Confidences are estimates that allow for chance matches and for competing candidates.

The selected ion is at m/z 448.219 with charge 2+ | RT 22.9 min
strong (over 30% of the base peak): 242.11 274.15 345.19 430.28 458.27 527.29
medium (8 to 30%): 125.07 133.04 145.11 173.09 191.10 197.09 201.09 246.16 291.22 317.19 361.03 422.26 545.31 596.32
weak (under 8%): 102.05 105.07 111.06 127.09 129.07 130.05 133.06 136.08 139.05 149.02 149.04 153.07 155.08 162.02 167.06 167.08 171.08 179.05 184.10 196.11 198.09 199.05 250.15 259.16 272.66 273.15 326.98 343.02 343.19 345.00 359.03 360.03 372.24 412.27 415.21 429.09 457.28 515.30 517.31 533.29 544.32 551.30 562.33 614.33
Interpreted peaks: 345.19 (b2), 458.27 (b3), 527.29 (b4-H2O), 274.15 (b1), 430.28 (a3), 191.10 (y2), 173.09 (y2-H2O), 133.04 (imm. C(cam)), 246.16 (a1), 545.31 (b4), 145.11 (intact tag), 317.19 (a2), 517.31 (a4), 102.05 (imm. E)
Peptide call: (itraq4)-EALSC(cam)TA (0.90)
PTMs: an iTRAQ 4-plex tag on the N-terminus and carbamidomethylation on C5
Formula: C33[13C]3H62N9[15N]O14S
Monoisotopic mass: 894.4239 Da
Explained intensity: 60%
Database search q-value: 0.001
Source protein: Inactive hydroxysteroid dehydrogenase-like protein 1 (HSDL1, Q3SXM5)
Residues: 324-330
Order not shown by the fragments: T6-A7

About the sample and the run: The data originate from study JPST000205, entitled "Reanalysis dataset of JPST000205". The sample analysed here came from Homo sapiens. Sample details: strain: HCT116; material: cells; health: colorectal cancer; itraq mix: metastatic clone (116, 117) vs non-metastatic parent clone (114, 115). enzyme=trypsin. Data were collected on LTQ Orbitrap Velos.